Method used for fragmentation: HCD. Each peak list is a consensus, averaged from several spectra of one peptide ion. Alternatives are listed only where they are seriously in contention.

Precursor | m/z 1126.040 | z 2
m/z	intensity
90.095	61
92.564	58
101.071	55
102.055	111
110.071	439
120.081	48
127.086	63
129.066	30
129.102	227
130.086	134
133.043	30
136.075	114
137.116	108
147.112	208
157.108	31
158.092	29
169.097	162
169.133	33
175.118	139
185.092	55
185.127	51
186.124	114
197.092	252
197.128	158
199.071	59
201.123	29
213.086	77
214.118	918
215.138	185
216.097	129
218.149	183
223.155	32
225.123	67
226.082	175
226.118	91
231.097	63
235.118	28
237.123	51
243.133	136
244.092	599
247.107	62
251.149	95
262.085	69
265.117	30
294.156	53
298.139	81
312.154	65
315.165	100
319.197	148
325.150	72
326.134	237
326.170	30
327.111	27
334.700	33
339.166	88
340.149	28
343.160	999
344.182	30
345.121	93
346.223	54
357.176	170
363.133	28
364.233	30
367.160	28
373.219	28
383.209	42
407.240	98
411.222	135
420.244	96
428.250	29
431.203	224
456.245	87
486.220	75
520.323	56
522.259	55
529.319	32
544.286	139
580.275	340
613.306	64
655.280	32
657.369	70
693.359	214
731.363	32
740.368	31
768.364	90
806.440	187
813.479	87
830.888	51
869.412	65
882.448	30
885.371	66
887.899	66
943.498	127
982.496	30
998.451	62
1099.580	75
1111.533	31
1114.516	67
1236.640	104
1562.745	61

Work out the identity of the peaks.
147.112 = y1 +K, 218.149 = y2 +A, 319.197 = y3 +T, 420.244 = y4 +T, 580.275 = y5 +C(cam), 693.359 = y6 +I, 806.440 = y7 +L, 943.498 = y8 +H, 1099.580 = y10 +GV, 214.118 = b2 +VN, 343.160 = b3 +E, 456.245 = b4 +I, 129.102 = y1-H2O, 130.086 = y1-NH3, 201.123 = y2-NH3, 197.092 = b2-NH3, 325.150 = b3-H2O, 326.134 = b3-NH3, 186.124 = a2, 315.165 = a3, 428.250 = a4, 213.086 = internal-ET-H2O, 215.138 = internal-EI-CO, 216.097 = internal-NE-CO, 223.155 = internal-HL-CO, 225.123 = internal-EI-H2O, 226.082 = internal-NE-H2O, 231.097 = internal-ET, 237.123 = internal-TY-CO, 243.133 = internal-EI, 244.092 = internal-NE, 247.107 = internal-TY-H2O, 251.149 = internal-HL, 262.085 = internal-C(cam)T, 265.117 = internal-TY, 294.156 = internal-GVH, 326.170 = internal-IET-H2O, 339.166 = internal-NEI-H2O, 344.182 = internal-IET, 345.121 = internal-C(cam)TT-H2O, 357.176 = internal-NEI, 363.133 = internal-C(cam)TT, 364.233 = internal-HLI, 407.240 = internal-GVHL, 486.220 = internal-NEIE, 102.055 = immonium E, 110.071 = immonium H, 133.043 = immonium C(cam), 136.075 = immonium Y

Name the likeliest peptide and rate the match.
#1 VNEIETYM(cam)DGVHLIC(cam)TTAK: fairly high, 90%

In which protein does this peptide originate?
PTS system galactitol-specific EIIB component (gatB, P37188), residues 41 to 59.